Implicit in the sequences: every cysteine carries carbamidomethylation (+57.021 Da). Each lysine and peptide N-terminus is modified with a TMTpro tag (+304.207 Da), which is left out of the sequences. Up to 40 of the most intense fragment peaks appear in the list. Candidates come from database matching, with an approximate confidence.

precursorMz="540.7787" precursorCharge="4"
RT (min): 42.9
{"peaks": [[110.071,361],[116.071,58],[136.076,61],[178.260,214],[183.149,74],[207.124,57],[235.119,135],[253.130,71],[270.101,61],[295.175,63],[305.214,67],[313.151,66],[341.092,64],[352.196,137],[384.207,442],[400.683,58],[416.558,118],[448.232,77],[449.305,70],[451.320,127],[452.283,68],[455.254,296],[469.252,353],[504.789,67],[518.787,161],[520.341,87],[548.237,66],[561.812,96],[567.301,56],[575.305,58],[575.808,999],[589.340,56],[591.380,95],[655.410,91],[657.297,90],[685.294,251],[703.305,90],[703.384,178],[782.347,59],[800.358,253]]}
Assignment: FHNPHVNPLPTGYEHP
Confidence: 0.99
Modified residues: only the fixed ones
Molecular formula: C94[13C]7H143N25[15N]2O26
Calculated mass: 2159.0873 Da
Precursor mass error: -0.7 ppm
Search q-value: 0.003
Protein's organism: Mus musculus
Measured neutral mass: 2159.086 Da
Residues whose order the peaks leave open: P4-H5, T11-E14
Fragment ions: Imm-H at 110.07, y1 at 116.07, Imm-Y at 136.08, y2-H2O at 235.12, y2 at 253.13, b2 2+ at 295.18, cleaved tag at 305.21, b3 2+ at 352.20, b7 3+ at 384.21, y7 2+ at 400.68, b8 3+ at 416.56, int(NPHV) at 448.23, b1 at 452.28, b5 2+ at 469.25, b6 2+ at 518.79, int(PTGYE) at 548.24, b7 2+ at 575.81, b2 at 589.34, y6-H2O at 685.29, y6 at 703.31, b3 at 703.38, y7-H2O at 782.35, y7 at 800.36

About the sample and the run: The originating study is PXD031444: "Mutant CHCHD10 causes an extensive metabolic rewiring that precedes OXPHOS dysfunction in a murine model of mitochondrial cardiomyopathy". Material from Mus musculus was analysed. Sample details: material: heart. For digestion, trypsin was used. The spectra come from Orbitrap Fusion Lumos, and fragmentation was by HCD.